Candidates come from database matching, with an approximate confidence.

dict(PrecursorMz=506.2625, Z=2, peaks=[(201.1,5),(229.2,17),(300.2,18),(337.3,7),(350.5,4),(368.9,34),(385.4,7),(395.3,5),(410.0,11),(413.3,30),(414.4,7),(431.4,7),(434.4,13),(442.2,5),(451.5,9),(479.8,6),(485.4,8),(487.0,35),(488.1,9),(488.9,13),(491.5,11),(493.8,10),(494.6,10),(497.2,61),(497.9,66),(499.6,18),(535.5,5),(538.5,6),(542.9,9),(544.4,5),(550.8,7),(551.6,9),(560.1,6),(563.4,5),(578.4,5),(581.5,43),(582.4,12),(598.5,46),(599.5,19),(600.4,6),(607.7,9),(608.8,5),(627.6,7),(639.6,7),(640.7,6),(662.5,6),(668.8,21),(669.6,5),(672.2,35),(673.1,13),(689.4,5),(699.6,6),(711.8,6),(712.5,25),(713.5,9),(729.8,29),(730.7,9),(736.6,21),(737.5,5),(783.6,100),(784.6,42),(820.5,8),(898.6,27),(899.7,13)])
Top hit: IDAMFSSIK
Probability: 0.99
PTMs: none
Elemental formula: C45H74N10O14S
Bonds covered: 5 of 8
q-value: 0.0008
Measured neutral mass: 1010.510 Da
Assignments:
783.6,y7
497.2,precursor-H2O++
581.5,y5
784.6,y7 isotope
413.3,b4-H2O
898.6,y8
712.5,y6
300.2,b3
229.2,b2
899.7,y8 isotope
434.4,y4
582.4,y5 isotope
713.5,y6 isotope
414.4,b4-H2O isotope
431.4,b4
578.4,b5
563.4,y5-H2O

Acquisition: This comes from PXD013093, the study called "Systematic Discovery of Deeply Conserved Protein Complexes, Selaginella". Taxon: Selaginella moellendorffii. Recorded for this sample: run type: fraction series; material: green tissue; extract: native protein extract, size exclusion chromatography; fraction: SEC fraction 23. Cleaved with trypsin. The instrument in this experiment was Orbitrap Fusion Lumos. The fragment scans are low resolution (about ±0.5 m/z).